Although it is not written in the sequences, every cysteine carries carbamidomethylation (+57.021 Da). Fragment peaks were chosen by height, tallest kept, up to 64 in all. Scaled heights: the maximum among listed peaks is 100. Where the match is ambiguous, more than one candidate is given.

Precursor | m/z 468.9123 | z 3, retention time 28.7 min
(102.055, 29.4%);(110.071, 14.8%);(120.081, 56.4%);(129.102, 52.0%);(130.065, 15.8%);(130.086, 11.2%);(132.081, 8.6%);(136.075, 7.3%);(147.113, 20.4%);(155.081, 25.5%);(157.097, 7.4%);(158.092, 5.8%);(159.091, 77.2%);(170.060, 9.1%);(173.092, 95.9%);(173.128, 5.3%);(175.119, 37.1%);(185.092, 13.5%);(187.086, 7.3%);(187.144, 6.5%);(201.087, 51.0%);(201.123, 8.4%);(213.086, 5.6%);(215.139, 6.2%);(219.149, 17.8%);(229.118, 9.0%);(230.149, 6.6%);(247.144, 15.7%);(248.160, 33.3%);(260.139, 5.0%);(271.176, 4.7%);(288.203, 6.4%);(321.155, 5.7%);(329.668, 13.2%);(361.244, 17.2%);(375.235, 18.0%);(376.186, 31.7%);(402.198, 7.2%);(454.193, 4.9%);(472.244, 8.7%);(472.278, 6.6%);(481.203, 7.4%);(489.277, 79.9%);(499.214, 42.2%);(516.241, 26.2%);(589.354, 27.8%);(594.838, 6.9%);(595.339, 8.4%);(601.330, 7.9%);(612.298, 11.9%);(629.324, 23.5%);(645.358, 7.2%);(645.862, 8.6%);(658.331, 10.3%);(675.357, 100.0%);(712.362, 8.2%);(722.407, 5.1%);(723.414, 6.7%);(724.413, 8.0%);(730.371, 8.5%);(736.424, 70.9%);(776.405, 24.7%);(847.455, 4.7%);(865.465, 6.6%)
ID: KSDANLTWNSLR
ID confidence: confident
Precursor mass error: -0.5 ppm
Share of listed intensity explained: 39%
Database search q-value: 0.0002
Neutral mass: 1403.715 Da
Order not shown by the fragments: K1-A4
Fragment annotation:
- 175.119: y1
- 288.203: y2
- 375.235: y3
- 489.277: y4
- 675.357: y5
- 776.405: y6
- 402.198: b4
- 516.241: b5
- 629.324: b6
- 730.371: b7
- 158.092: y1-NH3
- 271.176: y2-NH3
- 658.331: y5-NH3
- 329.668: y5-NH3++
- 499.214: b5-NH3
- 612.298: b6-NH3
- 712.362: b7-H2O
- 601.330: a6
- 159.091: Imm-W

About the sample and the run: enzyme=trypsin. Instrument used: Q Exactive HF-X.